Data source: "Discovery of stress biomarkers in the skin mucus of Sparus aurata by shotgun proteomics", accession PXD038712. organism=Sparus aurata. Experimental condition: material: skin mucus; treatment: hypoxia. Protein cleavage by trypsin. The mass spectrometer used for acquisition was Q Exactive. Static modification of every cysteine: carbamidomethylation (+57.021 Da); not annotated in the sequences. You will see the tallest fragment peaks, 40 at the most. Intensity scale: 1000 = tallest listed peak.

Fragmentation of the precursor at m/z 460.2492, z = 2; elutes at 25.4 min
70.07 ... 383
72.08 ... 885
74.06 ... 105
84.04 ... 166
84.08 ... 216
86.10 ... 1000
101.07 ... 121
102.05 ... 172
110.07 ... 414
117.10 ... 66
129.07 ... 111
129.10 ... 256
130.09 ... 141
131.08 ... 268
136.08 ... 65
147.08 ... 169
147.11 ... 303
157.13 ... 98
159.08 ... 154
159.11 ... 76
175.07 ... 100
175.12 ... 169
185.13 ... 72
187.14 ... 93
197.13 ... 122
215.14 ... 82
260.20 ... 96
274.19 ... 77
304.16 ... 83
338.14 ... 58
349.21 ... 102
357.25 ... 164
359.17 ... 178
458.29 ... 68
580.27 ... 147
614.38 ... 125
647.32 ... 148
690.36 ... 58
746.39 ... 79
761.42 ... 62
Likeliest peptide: SAM[Oxidation]GVTPLK
Est. probability: 99%
Explained intensity: 58%
Cleavages seen: 6 of 8
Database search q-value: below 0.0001
From protein: Aminopeptidase (ERAP1, A0A671WWW6)
Residues the ladder does not order: S1-A2, G4-V5
Peak annotations:
70.07 ... 383 imm. P
72.08 ... 885 imm. V
74.06 ... 105 imm. T
84.04 ... 166 none
84.08 ... 216 imm. K-NH3
86.10 ... 1000 imm. L/I
101.07 ... 121 none
102.05 ... 172 none
110.07 ... 414 none
117.10 ... 66 none
129.07 ... 111 none
129.10 ... 256 y1-H2O
130.09 ... 141 y1-NH3
131.08 ... 268 a2
136.08 ... 65 none
147.08 ... 169 none
147.11 ... 303 y1
157.13 ... 98 none
159.08 ... 154 b2
159.11 ... 76 none
175.07 ... 100 none
175.12 ... 169 none
185.13 ... 72 none
187.14 ... 93 none
197.13 ... 122 none
215.14 ... 82 none
260.20 ... 96 y2
274.19 ... 77 none
304.16 ... 83 none
338.14 ... 58 none
349.21 ... 102 none
357.25 ... 164 y3
359.17 ... 178 none
458.29 ... 68 y4
580.27 ... 147 none
614.38 ... 125 y6
647.32 ... 148 none
690.36 ... 58 none
746.39 ... 79 none
761.42 ... 62 y7